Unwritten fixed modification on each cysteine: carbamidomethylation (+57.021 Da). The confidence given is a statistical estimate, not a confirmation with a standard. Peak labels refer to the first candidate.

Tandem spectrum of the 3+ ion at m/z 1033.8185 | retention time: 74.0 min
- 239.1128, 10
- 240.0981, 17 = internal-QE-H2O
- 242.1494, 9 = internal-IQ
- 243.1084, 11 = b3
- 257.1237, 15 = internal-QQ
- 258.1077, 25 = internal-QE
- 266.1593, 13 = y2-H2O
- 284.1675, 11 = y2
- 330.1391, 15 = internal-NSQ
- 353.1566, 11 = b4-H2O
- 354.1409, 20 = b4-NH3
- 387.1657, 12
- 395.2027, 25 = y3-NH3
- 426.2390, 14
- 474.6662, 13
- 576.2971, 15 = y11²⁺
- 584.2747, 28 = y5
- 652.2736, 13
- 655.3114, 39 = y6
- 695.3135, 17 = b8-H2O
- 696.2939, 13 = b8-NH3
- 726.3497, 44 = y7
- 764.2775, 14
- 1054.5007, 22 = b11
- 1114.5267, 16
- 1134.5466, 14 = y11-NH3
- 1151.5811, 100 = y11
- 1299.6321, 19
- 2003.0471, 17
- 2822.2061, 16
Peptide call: QGGQGDGIQVNSQFQQEFPSLQAAGDQEK[+8.0142]
Probability: 0.90
Could also be: n/a
Modified residues: a heavy SILAC label on K29
Molecular formula: C124[13C]6H199N37[15N]2O49
Calculated mass: 3098.4421 Da
Intensity explained: 77%
Cleavages seen: 7 of 28
Taxon: Homo sapiens
Residues the ladder does not order: Q1-G3, Q4-N11, S12-F18, P19-Q22, G25-Q27, E28-K29

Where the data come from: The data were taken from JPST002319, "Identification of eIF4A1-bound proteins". The sample material stems from Homo sapiens. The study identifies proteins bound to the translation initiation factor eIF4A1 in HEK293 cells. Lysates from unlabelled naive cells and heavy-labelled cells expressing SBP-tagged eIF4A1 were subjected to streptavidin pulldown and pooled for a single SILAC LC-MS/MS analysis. The proteins underwent trypsin digestion. For these measurements the instrument was Q Exactive.